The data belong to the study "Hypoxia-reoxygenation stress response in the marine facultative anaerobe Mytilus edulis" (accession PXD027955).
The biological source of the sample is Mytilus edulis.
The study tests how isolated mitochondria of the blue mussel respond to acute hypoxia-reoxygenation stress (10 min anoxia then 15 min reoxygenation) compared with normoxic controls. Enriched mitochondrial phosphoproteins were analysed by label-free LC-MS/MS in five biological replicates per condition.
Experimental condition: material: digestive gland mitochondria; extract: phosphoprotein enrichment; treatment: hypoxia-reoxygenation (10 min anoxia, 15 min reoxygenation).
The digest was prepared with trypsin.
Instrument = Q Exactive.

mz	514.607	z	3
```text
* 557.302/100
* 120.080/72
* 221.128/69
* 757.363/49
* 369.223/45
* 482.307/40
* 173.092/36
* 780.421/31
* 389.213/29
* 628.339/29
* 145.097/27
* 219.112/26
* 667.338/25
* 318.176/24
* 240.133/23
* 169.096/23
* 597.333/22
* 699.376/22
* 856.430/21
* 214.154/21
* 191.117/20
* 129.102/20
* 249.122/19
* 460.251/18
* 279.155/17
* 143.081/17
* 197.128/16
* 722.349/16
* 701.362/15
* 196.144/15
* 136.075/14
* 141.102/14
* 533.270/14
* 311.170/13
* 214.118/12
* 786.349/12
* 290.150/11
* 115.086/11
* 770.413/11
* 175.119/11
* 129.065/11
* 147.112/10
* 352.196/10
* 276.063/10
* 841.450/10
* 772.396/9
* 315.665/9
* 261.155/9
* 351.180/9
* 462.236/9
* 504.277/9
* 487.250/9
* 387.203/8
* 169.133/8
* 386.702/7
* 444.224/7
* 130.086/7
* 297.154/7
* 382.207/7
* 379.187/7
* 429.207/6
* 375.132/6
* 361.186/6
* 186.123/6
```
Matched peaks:
| m/z | ion |
|---|---|
| 120.080 | immonium F |
| 129.102 | y1-H2O |
| 130.086 | y1-NH3 |
| 147.112 | y1 |
| 186.123 | y2-H2O |
| 191.117 | a2 |
| 214.118 | int(AAA) |
| 219.112 | b2 |
| 240.133 | int(PAA) |
| 261.155 | y3 |
| 279.155 | y7(2+) |
| 290.150 | b3 |
| 297.154 | int(PAAG) |
| 311.170 | int(PAAA) |
| 318.176 | y4 |
| 361.186 | b4 |
| 382.207 | int(PAAAA) |
| 389.213 | y5 |
| 460.251 | y6 |
| 533.270 | b6 |
| 557.302 | y7 |
| 628.339 | y8 |
| 699.376 | y9 |
| 701.362 | b8 |
| 770.413 | y10 |
| 772.396 | b9 |
| 841.450 | y11 |
Candidates, best first:
- FAAAATPAAAAAPAAGGGK 0.98
Calculated mass: 1540.7998 Da
Intensity explained: 45%
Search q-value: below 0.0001
Observed mass: 1540.799 Da
Order taken from the database: F1-A2, A5-T6, P7-A8
Probably mixed in: TAVC(cam)DIPPR/2 at m/z 514.77, with b2 173.092, y1 175.119, y3 369.223, y4 482.307, y5 597.333, y6 757.363, y7 856.430